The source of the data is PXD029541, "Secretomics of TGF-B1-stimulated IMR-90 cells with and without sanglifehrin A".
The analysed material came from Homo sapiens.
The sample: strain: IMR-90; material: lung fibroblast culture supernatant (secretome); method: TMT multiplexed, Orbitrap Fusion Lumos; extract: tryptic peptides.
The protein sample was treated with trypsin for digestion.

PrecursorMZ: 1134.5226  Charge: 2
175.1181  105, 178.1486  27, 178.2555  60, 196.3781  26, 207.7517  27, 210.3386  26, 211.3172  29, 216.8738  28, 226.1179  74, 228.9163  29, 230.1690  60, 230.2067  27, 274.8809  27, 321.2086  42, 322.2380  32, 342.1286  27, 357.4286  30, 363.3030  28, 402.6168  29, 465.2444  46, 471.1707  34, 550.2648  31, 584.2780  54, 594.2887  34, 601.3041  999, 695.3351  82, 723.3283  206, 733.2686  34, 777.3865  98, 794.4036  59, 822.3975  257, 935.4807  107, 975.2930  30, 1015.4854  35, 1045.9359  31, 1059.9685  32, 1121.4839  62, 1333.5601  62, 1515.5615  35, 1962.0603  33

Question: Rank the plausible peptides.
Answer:
- [TMTpro]-C[Carbamidomethyl]EEVIPDEEFDPQNSR [near certain, 99%]

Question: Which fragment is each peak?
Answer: {"601.30": "y5", "822.40": "b4", "723.33": "b3", "935.48": "b5", "175.12": "y1", "695.34": "a3", "226.12": "int PQ", "1121.48": "y9", "1333.56": "y11", "794.40": "a4", "584.28": "y5-NH3", "465.24": "b1", "594.29": "b2", "733.27": "int PDEEFD", "471.17": "int PDEE", "342.13": "int PDE"}

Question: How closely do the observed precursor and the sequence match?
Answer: That is an error of -1.3 ppm, since the calculated m/z is 1134.5241.

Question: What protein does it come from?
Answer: Latent-transforming growth factor beta-binding protein 2 (LTBP2, Q14767), residues 218 to 233.

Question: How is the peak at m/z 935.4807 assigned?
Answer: Peak at m/z 935.4807, assigned b5: the first 5 residues (CEEVI), charge 1+.

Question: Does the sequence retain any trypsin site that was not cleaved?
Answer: It has none.